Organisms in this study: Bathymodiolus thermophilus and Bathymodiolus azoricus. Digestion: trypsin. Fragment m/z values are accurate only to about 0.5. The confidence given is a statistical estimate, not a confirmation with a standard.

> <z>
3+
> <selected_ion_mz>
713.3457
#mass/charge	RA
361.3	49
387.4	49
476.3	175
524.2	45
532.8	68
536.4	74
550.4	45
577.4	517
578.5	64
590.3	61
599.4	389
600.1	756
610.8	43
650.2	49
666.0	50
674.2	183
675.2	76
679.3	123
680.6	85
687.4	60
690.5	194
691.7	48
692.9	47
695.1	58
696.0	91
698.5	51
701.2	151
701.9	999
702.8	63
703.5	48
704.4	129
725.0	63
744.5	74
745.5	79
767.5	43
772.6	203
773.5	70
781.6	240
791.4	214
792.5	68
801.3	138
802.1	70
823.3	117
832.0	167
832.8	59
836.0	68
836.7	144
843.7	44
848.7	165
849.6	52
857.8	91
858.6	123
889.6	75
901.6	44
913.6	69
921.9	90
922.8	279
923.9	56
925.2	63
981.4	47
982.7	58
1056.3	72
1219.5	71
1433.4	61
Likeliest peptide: KFFINYQDYQTLTDADR
Probability: 99%
Competing matches: n/a
Formula: C97H140N24O31
Precursor mass error: +1.7 ppm
Intensity explained: 40%
Cleavages seen: 12 of 16
Measured neutral mass: 2137.015 Da
Residues whose order the peaks leave open: K1-F3, Y6-Q7, D8-Y9
Interpreted peaks: 361.3: y3 +ADR | 476.3: y4 +D | 577.4: y5 +T | 690.5: y6 +L | 791.4: y7 +T | 599.4: y10++ +DYQ | 802.1: y13++ +NYQ | 858.6: y14++ +I | 536.4: b4 | 650.2: b5 +N | 1219.5: b9 | 674.2: b10++ +Q | 725.0: b11++ +T | 781.6: b12++ +L | 832.0: b13++ +T | 889.6: b14++ +D | 925.2: b15++ +A | 982.7: b16++ +D | 772.6: b12-H2O++ | 823.3: b13-H2O++ or b13-NH3++ | 578.5: y5 13C | 691.7: y6 13C | 792.5: y7 13C